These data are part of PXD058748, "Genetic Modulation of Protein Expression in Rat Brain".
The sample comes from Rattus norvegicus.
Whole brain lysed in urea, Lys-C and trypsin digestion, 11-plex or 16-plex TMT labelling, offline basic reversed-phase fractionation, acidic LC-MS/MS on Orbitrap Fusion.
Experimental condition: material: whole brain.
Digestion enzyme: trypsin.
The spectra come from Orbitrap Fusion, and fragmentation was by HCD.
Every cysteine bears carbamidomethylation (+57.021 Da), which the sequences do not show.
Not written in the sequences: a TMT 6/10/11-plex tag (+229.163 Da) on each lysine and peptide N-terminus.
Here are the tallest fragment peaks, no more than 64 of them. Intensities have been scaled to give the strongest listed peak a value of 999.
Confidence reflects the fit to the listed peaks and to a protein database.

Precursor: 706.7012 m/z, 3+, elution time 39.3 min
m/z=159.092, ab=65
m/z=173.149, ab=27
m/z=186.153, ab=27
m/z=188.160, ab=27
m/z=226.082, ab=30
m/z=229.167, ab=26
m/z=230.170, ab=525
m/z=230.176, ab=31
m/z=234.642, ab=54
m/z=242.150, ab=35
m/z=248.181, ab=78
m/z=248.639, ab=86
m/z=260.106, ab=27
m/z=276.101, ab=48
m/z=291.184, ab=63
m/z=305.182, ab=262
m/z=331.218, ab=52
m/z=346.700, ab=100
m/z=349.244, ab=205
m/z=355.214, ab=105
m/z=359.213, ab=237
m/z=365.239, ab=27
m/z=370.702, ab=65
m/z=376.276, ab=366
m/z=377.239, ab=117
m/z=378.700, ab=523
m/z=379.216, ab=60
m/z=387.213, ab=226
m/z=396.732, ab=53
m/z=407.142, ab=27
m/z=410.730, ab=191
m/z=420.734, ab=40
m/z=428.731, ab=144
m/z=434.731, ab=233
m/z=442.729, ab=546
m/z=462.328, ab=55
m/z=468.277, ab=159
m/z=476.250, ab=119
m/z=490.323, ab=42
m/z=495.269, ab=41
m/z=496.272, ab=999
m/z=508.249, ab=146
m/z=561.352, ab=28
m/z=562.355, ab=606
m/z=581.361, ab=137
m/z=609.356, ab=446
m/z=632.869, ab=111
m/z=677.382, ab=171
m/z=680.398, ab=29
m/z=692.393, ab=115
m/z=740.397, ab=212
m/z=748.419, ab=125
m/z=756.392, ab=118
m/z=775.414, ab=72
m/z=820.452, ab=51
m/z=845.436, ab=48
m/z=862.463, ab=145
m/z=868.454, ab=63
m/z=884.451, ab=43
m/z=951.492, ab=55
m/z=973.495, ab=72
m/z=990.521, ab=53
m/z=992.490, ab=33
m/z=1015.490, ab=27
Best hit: EHIMQM[Oxidation]LQNADWK [75%] / EHIM[Oxidation]QMLQNADWK [20%]
Observed mass: 2117.082 Da
Peak labels (best match): 159.092 = imm W, 230.170 = whole tag, 242.150 = int LQ, 248.639 = b2^2, 260.106 = int MQ, 276.101 = int QM[Oxidation], 305.182 = b3^2, 331.218 = a1, 359.213 = b1, 370.702 = b4^2, 376.276 = y1, 407.142 = int MQM[Oxidation], 434.731 = b5^2, 468.277 = a2, 496.272 = b2, 508.249 = b6^2, 562.355 = y2, 581.361 = a3, 609.356 = b3, 677.382 = y3, 740.397 = b4, 748.419 = y4, 845.436 = y5-17, 862.463 = y5, 868.454 = b5, 951.492 = b6-64, 973.495 = y6-17, 990.521 = y6, 1015.490 = b6